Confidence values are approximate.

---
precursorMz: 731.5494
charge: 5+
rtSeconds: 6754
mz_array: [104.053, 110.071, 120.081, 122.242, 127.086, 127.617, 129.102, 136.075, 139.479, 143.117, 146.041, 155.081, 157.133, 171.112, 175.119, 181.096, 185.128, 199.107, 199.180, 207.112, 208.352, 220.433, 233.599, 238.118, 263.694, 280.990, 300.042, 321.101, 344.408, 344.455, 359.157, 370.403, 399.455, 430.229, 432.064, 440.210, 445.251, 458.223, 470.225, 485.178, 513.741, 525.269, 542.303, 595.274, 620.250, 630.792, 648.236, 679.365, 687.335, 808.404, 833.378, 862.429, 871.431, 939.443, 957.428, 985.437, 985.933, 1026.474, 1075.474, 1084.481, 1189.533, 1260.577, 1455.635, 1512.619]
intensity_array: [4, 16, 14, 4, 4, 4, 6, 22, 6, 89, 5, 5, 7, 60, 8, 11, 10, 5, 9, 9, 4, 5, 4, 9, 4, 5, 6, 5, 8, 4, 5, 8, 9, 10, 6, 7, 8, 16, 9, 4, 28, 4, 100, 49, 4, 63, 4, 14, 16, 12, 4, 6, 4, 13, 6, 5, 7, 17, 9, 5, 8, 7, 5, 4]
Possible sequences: {"AVEGTPFEC[Glutathione]LKDAFVGPTLIAYSMEHPGAAAR": "long shot, 35%", "anything else": "likely, 65%"}
Measured neutral mass: 3652.711 Da
Ions assigned: imm(M) at 104.053 | imm(H) at 110.071 | imm(F) at 120.081 | internal GP-CO at 127.086 | imm(Y) at 136.075 | a2 at 143.117 | internal GP at 155.081 | internal IA-CO at 157.133 | b2 at 171.112 | y1 at 175.119 | internal TP-H2O at 181.096 | internal IA at 185.128 | internal TP at 199.107 | a5 at 430.229 | b5-H2O at 440.210 | y5 at 445.251 | b5 at 458.223 | y9²⁺ at 470.225 | internal SMEH at 485.178 | y10²⁺ at 513.741 | y6 at 542.303 | y11²⁺ at 595.274 | y12²⁺ at 630.792 | y7 at 679.365 | y13²⁺ at 687.335 | y8 at 808.404 | y17-H2O²⁺ at 862.429 | y17²⁺ at 871.431 | y9 at 939.443 | b16²⁺ at 985.437 | b16²⁺ isotope at 985.933 | y10 at 1026.474 | b18-H2O²⁺ at 1075.474 | b18²⁺ at 1084.481 | y11 at 1189.533 | y12 at 1260.577

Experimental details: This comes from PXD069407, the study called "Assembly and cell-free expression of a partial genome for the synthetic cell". The sample: material: cell-free expression reaction (PURE system); time: 16 h at 37 °C; extract: tryptic digest. Peptides were produced with trypsin as the protease. MS instrument: Q Exactive.